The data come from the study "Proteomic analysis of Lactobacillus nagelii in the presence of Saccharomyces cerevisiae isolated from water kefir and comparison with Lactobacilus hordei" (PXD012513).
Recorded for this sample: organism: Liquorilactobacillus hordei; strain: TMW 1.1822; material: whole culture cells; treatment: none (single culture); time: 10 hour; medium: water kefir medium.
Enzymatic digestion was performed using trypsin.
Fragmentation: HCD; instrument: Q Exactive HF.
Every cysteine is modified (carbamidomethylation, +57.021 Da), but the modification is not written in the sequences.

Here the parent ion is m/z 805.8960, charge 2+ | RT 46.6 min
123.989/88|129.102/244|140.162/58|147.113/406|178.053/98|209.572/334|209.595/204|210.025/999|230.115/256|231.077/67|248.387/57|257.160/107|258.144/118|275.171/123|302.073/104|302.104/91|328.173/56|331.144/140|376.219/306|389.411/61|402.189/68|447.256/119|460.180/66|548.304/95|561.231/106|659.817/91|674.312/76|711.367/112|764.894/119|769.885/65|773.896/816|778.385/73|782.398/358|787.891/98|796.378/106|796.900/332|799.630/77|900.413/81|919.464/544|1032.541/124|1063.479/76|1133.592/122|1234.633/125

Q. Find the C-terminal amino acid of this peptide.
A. Lysine (K)

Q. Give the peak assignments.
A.
147.113,y1
275.171,y2
376.219,y3
447.256,y4
548.304,y5
711.367,y6
782.398,y7
919.464,y8
1032.541,y9
1133.592,y10
1234.633,y11
230.115,b3
900.413,b9
1063.479,b10
129.102,y1-18
257.160,y2-18
258.144,y2-17
460.180,b5-18
561.231,b6-18
674.312,b7-18
659.817,b13-18(2+)
773.896,precursor-64(2+)
796.900,precursor-18(2+)

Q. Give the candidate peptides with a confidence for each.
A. AGTM[+15.9949]TTIHAYTATQK [firm]

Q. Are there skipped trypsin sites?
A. None present.

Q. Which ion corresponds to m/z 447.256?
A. m/z 447.256 is labelled y4, which refers to the last 4 residues (ATQK), charge 1+.